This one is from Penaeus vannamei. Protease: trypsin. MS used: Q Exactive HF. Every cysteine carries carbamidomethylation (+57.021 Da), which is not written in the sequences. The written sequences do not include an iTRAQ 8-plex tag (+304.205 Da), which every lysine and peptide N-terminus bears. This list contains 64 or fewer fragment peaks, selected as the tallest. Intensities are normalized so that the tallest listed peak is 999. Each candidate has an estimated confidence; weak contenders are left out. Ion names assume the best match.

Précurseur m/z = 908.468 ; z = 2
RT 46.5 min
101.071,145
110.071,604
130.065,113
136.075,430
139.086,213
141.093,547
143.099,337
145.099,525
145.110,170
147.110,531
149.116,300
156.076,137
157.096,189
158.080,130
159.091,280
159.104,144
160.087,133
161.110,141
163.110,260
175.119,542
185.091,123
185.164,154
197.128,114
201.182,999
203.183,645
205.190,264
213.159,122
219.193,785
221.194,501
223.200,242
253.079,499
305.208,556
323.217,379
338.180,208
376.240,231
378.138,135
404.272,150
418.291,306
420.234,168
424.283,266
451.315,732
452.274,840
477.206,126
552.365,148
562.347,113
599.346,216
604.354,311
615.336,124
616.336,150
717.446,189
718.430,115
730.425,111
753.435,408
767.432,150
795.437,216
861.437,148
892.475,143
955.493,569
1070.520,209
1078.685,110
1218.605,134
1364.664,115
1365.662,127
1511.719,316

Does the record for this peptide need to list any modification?
Yes, deamidation on N4.

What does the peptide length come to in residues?
12 residues in total.

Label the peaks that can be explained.
y1 +R 175.12; y6 753.44; y8 +SD 955.49; y9 +N(+0.98) 1070.52; y11 +FF 1364.66; b1 +F 452.27; b2 +F 599.35; b4 +FN(+0.98) 861.44; a1 424.28; a3 718.43; TVH internal 338.18; imm. Q 101.07; imm. H 110.07; y11+i 1365.66

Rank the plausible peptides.
  FFFN(+0.98)SDLTVHQR, secure

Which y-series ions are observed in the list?
y1, y6, y8, y9 and y11.

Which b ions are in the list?
b1, b2 and b4.

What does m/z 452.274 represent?
Assignment for m/z 452.274: b1, i.e. the first residue (F), charge 1+.